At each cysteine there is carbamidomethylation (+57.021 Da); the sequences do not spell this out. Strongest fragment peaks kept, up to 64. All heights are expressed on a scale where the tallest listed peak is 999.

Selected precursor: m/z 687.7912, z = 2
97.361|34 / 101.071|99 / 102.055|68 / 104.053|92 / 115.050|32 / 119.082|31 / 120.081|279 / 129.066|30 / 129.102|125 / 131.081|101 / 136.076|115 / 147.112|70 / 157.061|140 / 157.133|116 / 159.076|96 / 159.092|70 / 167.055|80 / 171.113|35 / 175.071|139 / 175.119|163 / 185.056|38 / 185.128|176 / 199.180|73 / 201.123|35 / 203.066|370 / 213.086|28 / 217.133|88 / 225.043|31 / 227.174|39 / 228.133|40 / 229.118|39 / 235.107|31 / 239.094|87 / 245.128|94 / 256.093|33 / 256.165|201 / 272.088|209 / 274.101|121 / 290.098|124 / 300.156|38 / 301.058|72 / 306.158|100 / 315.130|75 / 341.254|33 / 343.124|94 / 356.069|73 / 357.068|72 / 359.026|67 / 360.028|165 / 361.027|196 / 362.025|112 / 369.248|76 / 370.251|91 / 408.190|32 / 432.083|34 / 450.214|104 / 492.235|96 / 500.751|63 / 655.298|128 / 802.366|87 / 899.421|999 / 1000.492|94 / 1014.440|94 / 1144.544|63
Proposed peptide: SDSADPFYWMR
Assignment confidence: 0.99
Modified residues: none | Intensity explained: 57% | Bond coverage: 9 of 10
Peaks accounted for:
899.421,y6
203.066,b2
120.081,imm. F
272.088,b3-H2O
175.119,y1
175.071,a2
655.298,y4
290.098,b3
274.101,internal-DSA
136.076,imm. Y
450.214,y6^2+
131.081,internal-SA-CO
306.158,y2
159.076,internal-SA
492.235,y3
1014.440,y7
245.128,internal-PF
343.124,b4-H2O
104.053,imm. M
217.133,internal-PF-CO
802.366,y5
159.092,imm. W
185.056,b2-H2O
256.093,internal-DSA-H2O
408.190,internal-PFY
213.086,internal-DP

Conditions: Organism(s): Homo sapiens. Conditions of this sample: clinical group: rheumatoid arthritis; material: CD14+ monocytes; treatment: tocilizumab; time: 4 months; method: LC-MS/MS Q Exactive. Tandem mass spectra were obtained by HCD.